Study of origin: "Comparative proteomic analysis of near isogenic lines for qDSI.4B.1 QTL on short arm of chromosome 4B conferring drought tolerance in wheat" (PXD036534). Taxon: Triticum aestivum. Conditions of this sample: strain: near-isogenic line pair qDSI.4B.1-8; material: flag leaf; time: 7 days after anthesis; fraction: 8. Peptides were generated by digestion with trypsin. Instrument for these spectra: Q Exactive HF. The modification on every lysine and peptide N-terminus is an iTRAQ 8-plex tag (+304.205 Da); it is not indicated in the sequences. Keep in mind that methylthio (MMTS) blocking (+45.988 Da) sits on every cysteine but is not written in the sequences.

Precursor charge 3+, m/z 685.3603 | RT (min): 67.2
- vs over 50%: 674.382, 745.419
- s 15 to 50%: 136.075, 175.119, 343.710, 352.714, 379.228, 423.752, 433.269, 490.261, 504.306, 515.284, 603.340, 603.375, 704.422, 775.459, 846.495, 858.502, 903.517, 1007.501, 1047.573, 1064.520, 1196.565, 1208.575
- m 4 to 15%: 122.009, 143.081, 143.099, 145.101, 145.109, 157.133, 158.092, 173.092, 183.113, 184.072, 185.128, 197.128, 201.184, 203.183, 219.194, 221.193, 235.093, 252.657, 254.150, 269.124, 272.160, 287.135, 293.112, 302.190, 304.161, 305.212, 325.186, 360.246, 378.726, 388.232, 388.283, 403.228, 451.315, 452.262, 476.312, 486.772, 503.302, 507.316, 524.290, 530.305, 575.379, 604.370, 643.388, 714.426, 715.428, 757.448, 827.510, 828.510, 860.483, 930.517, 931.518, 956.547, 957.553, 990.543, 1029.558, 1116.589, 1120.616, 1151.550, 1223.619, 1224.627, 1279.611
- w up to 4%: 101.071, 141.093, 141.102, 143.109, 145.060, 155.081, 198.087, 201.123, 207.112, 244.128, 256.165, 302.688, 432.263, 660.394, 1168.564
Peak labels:
y1: 175.119
y2: 304.161
y3: 403.228
y4: 490.261
y5: 603.340
y6: 674.382
y7: 745.419
y8: 858.502
y9: 1007.501
y10: 1064.520
y11: 1151.550
y12: 1208.575
y13: 1279.611
b1: 433.269
b2: 504.306
b3: 603.375
b4: 704.422
b5: 775.459
b6: 846.495
b7: 903.517
b8: 990.543
b9: 1047.573
b10: 1196.565
y1-NH3: 158.092
y2-NH3: 287.135
b5-H2O: 757.448
b9-H2O: 1029.558
a2: 476.312
a3: 575.379
a10: 1168.564
internal AA: 143.081
internal GS: 145.060
internal TA-H2O: 155.081
internal IA-CO: 157.133
internal TA: 173.092
internal VT-H2O: 183.113
internal IA: 185.128
internal VT: 201.123
internal TAA: 244.128
internal AVT-H2O: 254.150
internal IAA: 256.165
internal AVT: 272.160
Imm-Q: 101.071
tag ion: 305.212
Suggested sequence: QAVTAAGSGCIAALSVER
Probability correct: 99%
Error: -0.6 ppm
Cleavages seen: 17 of 17
Order taken from the database: none